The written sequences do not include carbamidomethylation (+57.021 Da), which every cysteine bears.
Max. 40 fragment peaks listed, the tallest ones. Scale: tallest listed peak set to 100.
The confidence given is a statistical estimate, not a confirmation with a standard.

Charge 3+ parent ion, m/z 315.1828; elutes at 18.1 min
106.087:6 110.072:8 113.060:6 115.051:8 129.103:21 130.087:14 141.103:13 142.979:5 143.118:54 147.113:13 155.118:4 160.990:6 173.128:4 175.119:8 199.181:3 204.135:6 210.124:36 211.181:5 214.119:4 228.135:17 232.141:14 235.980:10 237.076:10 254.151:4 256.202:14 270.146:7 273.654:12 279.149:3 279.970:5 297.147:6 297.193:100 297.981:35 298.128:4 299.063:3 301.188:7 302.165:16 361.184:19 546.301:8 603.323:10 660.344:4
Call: NLLK[GG]DAR, highly likely, 95%
PTMs: a diglycine remnant of ubiquitin on K4 | Elemental formula: C39H70N14O13 | Precursor error: +2.0 ppm | Share of listed intensity explained: 20% | Cleavages seen: 4 of 6 | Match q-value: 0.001 | Protein: DIS3-like exonuclease 1 (DIS3L, Q8TF46) | Residues: 105-111 | Taxon: Homo sapiens | Neutral mass: 942.527 Da | Order not fixed by the main ion series: N1-L2, D5-A6
Ions assigned: {"y1": 175.12, "y3": 361.18, "y4": 603.32, "y4++": 302.17, "b2": 228.14, "b2-H2O": 210.12}

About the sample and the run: Species: Homo sapiens. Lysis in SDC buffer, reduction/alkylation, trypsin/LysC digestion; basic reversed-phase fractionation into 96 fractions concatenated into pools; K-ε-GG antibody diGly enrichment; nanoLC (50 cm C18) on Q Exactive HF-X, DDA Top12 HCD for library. Experimental condition: strain: U2OS; material: cells; treatment: MG132 (proteasome inhibitor); dose: 10 µM; time: 4 h; medium: DMEM with 10% fetal bovine serum; extract: diGly (K-ε-GG) antibody enrichment; fraction: pool P1. Digested with trypsin. Fragmented using HCD.